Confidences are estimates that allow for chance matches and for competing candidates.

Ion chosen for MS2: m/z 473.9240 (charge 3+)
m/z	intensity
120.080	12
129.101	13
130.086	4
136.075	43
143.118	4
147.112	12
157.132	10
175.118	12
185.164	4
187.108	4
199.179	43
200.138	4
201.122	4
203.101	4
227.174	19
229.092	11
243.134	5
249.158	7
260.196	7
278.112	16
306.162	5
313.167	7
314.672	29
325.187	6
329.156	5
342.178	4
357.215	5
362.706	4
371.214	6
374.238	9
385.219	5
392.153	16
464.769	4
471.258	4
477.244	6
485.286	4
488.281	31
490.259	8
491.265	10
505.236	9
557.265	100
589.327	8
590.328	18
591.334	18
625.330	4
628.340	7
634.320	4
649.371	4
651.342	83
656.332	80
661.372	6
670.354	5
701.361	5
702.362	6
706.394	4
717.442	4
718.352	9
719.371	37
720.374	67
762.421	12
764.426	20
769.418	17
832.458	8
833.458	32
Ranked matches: {"GDRIDVLYNNIK": "99%"}
Monoisotopic mass: 1418.7518 Da
Precursor error: -1.1 ppm
Matched intensity: 52%
Cleavages seen: 8 of 11
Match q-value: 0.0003
From protein: FACT complex subunit spt-16 (spt-16, Q9N5R9)
Location: 694-705
Protein's organism: Caenorhabditis elegans
Observed mass: 1418.750 Da
Order not fixed by the main ion series: G1-R3, I4-D5
Fragment ions: 129.101 (y_1-H2O) | 130.086 (y_1-NH3) | 136.075 (Y immonium) | 147.112 (y_1) | 229.092 (NN internal) | 260.196 (y_2) | 278.112 (YN internal) | 329.156 (b_3) | 342.178 (NNI internal) | 357.215 (y_3-NH3) | 374.238 (y_3) | 385.219 (DRI internal) | 392.153 (YNN internal) | 471.258 (y_4-NH3) | 488.281 (y_4) | 505.236 (LYNN internal) | 557.265 (b_5) | 628.340 (a_6) | 634.320 (y_5-NH3) | 651.342 (y_5) | 656.332 (b_6) | 764.426 (y_6) | 769.418 (b_7)

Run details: The sample was taken from Caenorhabditis elegans. Conditions of this sample: material: embryos; treatment: heat stress (26 °C); extract: GFP-Trap immunoprecipitation. Cleaved with trypsin. The peptide ions were fragmented by HCD; the mass spectrometer was Orbitrap Exploris 480.